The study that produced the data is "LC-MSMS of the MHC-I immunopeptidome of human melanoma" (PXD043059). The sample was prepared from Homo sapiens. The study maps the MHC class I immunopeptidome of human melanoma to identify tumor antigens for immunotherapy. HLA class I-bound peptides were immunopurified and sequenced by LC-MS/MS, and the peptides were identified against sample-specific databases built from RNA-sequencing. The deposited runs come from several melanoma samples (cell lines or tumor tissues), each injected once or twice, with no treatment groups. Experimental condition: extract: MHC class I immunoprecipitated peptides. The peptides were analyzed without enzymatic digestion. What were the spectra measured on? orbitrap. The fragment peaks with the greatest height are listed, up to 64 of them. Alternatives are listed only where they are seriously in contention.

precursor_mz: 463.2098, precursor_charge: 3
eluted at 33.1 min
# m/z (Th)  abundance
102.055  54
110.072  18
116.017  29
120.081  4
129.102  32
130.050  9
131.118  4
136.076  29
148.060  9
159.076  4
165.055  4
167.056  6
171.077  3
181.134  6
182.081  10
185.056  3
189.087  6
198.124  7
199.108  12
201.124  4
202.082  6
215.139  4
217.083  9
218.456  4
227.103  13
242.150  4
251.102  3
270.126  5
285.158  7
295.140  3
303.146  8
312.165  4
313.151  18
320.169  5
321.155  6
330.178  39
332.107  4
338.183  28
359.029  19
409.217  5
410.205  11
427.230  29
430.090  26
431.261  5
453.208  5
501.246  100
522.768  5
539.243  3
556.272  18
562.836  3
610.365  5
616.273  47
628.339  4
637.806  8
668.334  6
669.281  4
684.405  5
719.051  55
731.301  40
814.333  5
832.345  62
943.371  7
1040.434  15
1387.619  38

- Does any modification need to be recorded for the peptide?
  The answer is no.

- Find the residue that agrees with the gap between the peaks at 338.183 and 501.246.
  For a gap of 163.063, the match is tyrosine (Y), with residue mass 163.063.

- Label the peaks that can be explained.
  102.055 = imm(E) | 136.076 = imm(Y) | 182.081 = y1 | 189.087 = int. TD-CO | 198.124 = b2-H2O | 199.108 = b2-NH3 | 202.082 = int. SN | 217.083 = int. TD | 227.103 = int. PE | 270.126 = b5-NH3 2+ | 312.165 = b3-H2O | 313.151 = b3-NH3 | 320.169 = y2-H2O | 321.155 = y2-NH3 | 330.178 = b3 | 332.107 = int. TDD | 338.183 = y2 | 409.217 = b4-H2O | 410.205 = b4-NH3 | 427.230 = b4 | 501.246 = y3 | 539.243 = b5-NH3 | 556.272 = b5 | 616.273 = y4 | 731.301 = y5 | 814.333 = y6-H2O | 832.345 = y6 | 943.371 = y7-H2O | 1040.434 = y8-H2O | 1387.619 = parent

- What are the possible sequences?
  KSNPETDDYRY (confidence 0.99)

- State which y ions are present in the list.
  y1, y2, y3, y4, y5 and y6.

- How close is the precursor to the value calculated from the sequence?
  The theoretical m/z is 463.2090, which gives an error of +1.7 ppm.

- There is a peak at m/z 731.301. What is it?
  The peak at m/z 731.301 belongs to y5, i.e. the last 5 residues (DDYRY), charge 1+.

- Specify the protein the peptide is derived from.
  Sec1 family domain-containing protein 1 (SCFD1, Q8WVM8), residues 558 to 568.